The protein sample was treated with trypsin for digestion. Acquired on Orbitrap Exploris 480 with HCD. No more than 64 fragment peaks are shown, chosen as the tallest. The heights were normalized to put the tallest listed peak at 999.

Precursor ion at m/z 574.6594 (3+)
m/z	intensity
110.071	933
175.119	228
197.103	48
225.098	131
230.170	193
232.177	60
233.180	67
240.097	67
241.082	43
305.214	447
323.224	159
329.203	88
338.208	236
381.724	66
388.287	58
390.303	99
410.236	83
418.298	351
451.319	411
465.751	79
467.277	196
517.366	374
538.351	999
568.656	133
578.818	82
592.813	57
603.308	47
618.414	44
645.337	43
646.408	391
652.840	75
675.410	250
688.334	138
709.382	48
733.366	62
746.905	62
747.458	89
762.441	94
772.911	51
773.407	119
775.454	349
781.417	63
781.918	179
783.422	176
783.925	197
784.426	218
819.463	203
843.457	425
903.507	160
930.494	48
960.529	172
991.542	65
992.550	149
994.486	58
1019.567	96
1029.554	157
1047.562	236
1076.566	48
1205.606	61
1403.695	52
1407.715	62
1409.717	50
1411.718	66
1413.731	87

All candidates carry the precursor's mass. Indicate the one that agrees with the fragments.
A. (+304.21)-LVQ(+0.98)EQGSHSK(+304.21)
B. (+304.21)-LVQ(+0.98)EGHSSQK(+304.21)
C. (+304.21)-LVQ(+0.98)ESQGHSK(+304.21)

Answer: A

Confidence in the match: confident, 99%
Fragment matches:
538.351 y2
110.071 imm H
305.214 cleaved tag
451.319 y1
646.408 b3
517.366 b2
418.298 b1
775.454 b4
675.410 y3
338.208 y3^2
1047.562 b7
819.463 y5
960.529 b6
903.507 b5
1029.554 b7-H2O
568.656 parent-H2O^3
225.098 internal SH
390.303 a1
1019.567 a7
762.441 y4
747.458 a4
329.203 y3-H2O^2
410.236 y5^2
465.751 y6-NH3^2
652.840 y9^2
381.724 y4^2
1205.606 y8
592.813 b8^2
930.494 y6-NH3
1076.566 y7
197.103 internal SH-CO
603.308 y8^2
618.414 a3